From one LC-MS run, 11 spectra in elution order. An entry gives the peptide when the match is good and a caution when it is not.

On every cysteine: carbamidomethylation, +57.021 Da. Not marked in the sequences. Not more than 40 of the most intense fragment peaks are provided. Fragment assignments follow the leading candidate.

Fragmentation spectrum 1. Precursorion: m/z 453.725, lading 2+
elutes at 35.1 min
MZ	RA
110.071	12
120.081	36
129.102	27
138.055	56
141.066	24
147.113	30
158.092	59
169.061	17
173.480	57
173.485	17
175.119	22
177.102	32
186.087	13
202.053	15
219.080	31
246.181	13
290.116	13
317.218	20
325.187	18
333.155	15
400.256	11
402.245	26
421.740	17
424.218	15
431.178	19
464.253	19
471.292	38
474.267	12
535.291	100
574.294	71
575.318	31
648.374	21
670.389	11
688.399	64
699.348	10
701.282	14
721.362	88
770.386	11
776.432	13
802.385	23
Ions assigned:
175.12	y1 +R
402.25	y3 +QV
574.29	y5 +GD
721.36	y6 +F
186.09	b2 +NA
333.16	b3 +F
169.06	b2-NH3
158.09	a2
120.08	immonium F
Putative IDs:
1. NAFGDQVR: confident, 99%
Source protein: NIF system FeS cluster assembly NifU C-terminal domain-containing protein (CHLRE_17g710800v5, A0A2K3CPL6); Taxon: Chlamydomonas reinhardtii
Looks chimeric with: EGALAM[Oxidation]AVK [z=2] - y1 147.11, y2 246.18, y3 317.22, y4 464.25, y5 535.29, y6 648.37, y8 776.43

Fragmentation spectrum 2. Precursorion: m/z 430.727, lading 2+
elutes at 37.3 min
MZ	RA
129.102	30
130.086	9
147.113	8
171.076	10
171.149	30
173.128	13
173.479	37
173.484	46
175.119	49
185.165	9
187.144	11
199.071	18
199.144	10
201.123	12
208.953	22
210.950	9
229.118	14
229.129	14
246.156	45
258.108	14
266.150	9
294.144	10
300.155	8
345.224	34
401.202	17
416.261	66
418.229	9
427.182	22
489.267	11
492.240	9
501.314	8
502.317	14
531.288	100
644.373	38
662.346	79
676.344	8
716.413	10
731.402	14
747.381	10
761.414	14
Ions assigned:
175.12	y1 +R
246.16	y2 +A
345.22	y3 +V
416.26	y4 +A
531.29	y5 +D
266.15	y5 2+
644.37	y6 +L
731.40	y7 +S
229.13	y2-NH3
199.07	b2-H2O
427.18	b4-H2O
173.13	internal SL-CO
201.12	internal SL
229.12	internal LD
300.16	internal LDA
Putative IDs:
1. ESLDAVAR: confident, 99%
Source protein: Rubisco LSMT substrate-binding domain-containing protein (CHLRE_16g661350v5, A0A2K3CTJ0); Taxon: Chlamydomonas reinhardtii

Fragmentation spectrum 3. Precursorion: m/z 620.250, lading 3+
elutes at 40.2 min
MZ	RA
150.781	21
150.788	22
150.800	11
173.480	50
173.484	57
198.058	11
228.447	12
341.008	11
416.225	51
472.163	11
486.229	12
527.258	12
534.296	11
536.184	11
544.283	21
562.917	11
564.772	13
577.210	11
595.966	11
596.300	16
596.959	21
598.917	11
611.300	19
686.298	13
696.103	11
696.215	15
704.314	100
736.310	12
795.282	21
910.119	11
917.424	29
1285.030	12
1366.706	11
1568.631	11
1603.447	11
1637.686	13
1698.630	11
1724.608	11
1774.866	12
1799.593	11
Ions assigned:
416.23	y4
544.28	y5 +Q
704.31	y6 +C
917.42	y8 +NV
536.18	b4
696.22	b5 +C
795.28	b6 +V
527.26	y5-NH3
686.30	y6-H2O
598.92	prec-CH4SO 3+
Putative IDs:
1. M[Oxidation]MEQCVM[Oxidation]NVCQPGSR: possible, 55%
2. MM[Oxidation]EQCVM[Oxidation]NVCQPGSR: possible, 45%
Source protein: fructose-bisphosphatase (CHLRE_12g510650v5, A8IKQ0); Taxon: Chlamydomonas reinhardtii

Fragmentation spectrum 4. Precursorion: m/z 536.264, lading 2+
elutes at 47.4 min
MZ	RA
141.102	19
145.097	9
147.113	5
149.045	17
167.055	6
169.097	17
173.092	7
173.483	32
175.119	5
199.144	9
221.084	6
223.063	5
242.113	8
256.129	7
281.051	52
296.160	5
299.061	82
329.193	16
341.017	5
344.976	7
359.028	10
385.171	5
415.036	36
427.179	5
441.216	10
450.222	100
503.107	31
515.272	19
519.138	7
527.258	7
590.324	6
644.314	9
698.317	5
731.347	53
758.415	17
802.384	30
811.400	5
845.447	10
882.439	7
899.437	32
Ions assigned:
175.12	y1 +R
329.19	y3 +PG
515.27	y4 +W
644.31	y5 +E
731.35	y6 +S
802.38	y7 +A
899.44	y8 +P
450.22	y8 2+
173.09	b2 +AT
441.22	y8-H2O 2+
145.10	a2
527.26	prec-H2O 2+
141.10	internal PA-CO
169.10	internal PA
256.13	internal PAS
385.17	internal PASE
Putative IDs:
1. ATPASEWPGR: confident, 99%
Source protein: NADAR domain-containing protein (CHLRE_06g286850v5, A0A2K3DQ59); Taxon: Chlamydomonas reinhardtii

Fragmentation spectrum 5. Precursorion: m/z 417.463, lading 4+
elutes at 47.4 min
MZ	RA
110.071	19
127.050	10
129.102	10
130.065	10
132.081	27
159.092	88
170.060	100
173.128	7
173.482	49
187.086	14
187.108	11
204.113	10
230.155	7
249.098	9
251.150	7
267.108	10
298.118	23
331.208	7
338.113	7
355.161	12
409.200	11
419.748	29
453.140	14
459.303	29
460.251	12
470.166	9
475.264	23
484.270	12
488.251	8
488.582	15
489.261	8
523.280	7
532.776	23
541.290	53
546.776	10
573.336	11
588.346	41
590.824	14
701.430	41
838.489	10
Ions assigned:
459.30	y4
230.16	y4 2+
588.35	y5 +E
701.43	y6 +L
838.49	y7 +H
419.75	y7 2+
484.27	y8 2+ +E
541.29	y9 2+ +N
590.82	y10 2+ +V
129.10	y1-H2O
475.26	y8-H2O 2+
532.78	y9-NH3 2+
298.12	b2-NH3
470.17	b4-NH3
249.10	internal EH-H2O
251.15	internal HL
267.11	internal EH
110.07	immonium H
159.09	immonium W
Putative IDs:
1. WQGDVNEHLEGVRK: confident, 99%
Source protein: heme oxygenase (biliverdin-producing) (CHLRE_10g423500v5, A0A2K3D9D4); Taxon: Chlamydomonas reinhardtii

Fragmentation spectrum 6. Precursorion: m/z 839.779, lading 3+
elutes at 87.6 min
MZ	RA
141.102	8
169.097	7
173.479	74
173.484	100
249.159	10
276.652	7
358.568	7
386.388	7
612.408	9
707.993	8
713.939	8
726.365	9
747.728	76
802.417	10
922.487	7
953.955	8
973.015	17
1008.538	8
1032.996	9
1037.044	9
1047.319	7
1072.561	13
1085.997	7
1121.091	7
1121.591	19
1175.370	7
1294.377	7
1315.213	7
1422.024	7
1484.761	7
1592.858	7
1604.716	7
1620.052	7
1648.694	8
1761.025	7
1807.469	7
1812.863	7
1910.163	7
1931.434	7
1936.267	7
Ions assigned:
612.41	y6
922.49	y18 2+
973.02	y19 2+ +T
1008.54	y20 2+ +A
1037.04	y21 2+ +G
1072.56	y22 2+ +A
1121.09	y23 2+ +P
747.73	y23 3+
249.16	a2
1121.59	y23 2+ isotope
Putative IDs:
1. LYPAGATTNSDSGVTDLNKPLAALK: probable, 90%
Source protein: Dihydroorotase, mitochondrial (CHLRE_11g467550v5, A0A2K3D822); Taxon: Chlamydomonas reinhardtii

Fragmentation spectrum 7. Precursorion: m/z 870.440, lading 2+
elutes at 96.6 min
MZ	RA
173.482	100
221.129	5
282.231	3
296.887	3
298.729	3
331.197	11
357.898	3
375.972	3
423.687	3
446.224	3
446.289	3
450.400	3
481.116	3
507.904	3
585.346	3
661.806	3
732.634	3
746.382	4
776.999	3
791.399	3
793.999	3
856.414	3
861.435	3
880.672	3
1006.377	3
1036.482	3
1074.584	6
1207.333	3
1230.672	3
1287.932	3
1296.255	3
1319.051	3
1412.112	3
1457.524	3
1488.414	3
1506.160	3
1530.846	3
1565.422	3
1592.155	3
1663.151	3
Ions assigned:
331.20	y3 +PSK
446.22	y4 +D
791.40	y7 +M[Oxidation]VV
1074.58	y10 +GLI
1230.67	y12 +GV
746.38	y14 2+ +NM[Oxidation]
221.13	a2
861.44	prec-H2O 2+
Putative IDs:
1. TFNM[Oxidation]GVGLIM[Oxidation]VVDPSK: probable, 90%
Source protein: Phosphoribosylformylglycinamidine cyclo-ligase (CHLRE_07g318750v5, A8I6R4); Taxon: Chlamydomonas reinhardtii

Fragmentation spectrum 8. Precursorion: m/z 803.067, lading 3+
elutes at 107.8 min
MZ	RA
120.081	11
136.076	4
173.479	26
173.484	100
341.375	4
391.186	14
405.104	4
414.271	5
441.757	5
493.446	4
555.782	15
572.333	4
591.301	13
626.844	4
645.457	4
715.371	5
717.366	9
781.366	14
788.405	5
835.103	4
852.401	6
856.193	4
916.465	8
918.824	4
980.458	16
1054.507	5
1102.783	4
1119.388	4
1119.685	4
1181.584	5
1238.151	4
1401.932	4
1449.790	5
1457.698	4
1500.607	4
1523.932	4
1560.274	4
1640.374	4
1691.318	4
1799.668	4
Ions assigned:
781.37	y6
391.19	y6 2+
852.40	y7 +A
980.46	y9 +GA
555.78	b11 2+
1181.58	b12 +A
591.30	b12 2+
717.37	y6-CH4SO
788.41	y7-CH4SO
916.47	y9-CH4SO
120.08	immonium F
136.08	immonium Y
Putative IDs:
1. TPSAVAHFLGEAFVGAAPQM[Oxidation]AYR: possible, 60%

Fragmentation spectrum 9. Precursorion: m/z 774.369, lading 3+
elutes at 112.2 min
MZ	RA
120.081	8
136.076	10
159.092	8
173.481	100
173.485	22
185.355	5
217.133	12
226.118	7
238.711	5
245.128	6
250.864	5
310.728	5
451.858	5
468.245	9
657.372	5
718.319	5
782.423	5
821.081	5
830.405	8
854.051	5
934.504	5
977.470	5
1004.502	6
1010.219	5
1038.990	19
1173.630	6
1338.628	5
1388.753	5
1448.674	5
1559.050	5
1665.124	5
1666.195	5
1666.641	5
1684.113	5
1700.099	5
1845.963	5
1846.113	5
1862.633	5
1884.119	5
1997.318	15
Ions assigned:
830.41	y6
977.47	y7 +F
1038.99	y16 2+
245.13	b2 +FP
217.13	a2
468.25	internal PQLE
120.08	immonium F
136.08	immonium Y
159.09	immonium W
Putative IDs:
1. FPPQLEPAWDYFYDNYKK: possible, 60%

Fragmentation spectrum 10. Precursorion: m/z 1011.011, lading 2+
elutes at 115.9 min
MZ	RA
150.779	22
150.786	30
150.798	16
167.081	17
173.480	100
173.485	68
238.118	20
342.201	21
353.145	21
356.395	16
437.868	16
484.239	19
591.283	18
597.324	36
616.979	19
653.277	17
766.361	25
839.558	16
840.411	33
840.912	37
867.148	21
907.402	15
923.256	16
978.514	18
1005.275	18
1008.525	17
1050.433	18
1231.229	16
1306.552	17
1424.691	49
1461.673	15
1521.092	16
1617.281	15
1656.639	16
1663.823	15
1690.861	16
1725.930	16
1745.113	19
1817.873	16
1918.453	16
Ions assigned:
653.28	y5
766.36	y6 +L
978.51	y8 +VL
1424.69	y12
840.41	y15 2+ +PSA
342.20	b3 +LID
597.32	b6 +PSA
840.91	y15 2+ isotope
Putative IDs:
1. LIDPSAPAYDVLLDDFEK: probable, 90%
Source protein: Carboxypeptidase (CHLRE_17g734900v5, A0A2K3CRC1); Taxon: Chlamydomonas reinhardtii

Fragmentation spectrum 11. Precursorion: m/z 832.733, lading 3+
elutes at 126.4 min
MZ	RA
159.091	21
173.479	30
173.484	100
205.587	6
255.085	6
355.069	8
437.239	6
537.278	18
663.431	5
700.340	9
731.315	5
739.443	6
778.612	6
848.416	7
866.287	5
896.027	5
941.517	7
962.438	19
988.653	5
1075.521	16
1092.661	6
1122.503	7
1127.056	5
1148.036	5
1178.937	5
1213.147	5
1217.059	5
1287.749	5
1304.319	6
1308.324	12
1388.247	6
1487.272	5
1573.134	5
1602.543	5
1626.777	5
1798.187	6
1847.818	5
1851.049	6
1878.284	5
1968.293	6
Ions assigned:
537.28	y5
700.34	y6 +Y
962.44	y8 +DF
1075.52	y9 +L
1127.06	y20 2+
1122.50	b11
437.24	internal EPPL
159.09	immonium W
Putative IDs:
1. NEPPLEANDAAWLLDFYGTFGR: probable, 90%
Source protein: Uncharacterized protein (CHLRE_16g680700v5, A8J3W1); Taxon: Chlamydomonas reinhardtii

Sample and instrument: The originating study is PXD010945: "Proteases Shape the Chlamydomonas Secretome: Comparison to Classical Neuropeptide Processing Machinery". In terms of species, the sample is from Chlamydomonas reinhardtii. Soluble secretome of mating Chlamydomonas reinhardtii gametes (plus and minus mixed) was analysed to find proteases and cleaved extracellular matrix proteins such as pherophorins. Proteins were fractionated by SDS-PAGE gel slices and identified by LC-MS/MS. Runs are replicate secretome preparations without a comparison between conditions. Recorded for this sample: material: soluble secretome of mating gametes; extract: SDS-PAGE gel slice, tryptic digest. Digestion of the proteins employed trypsin. Instrument: Orbitrap Fusion, HCD.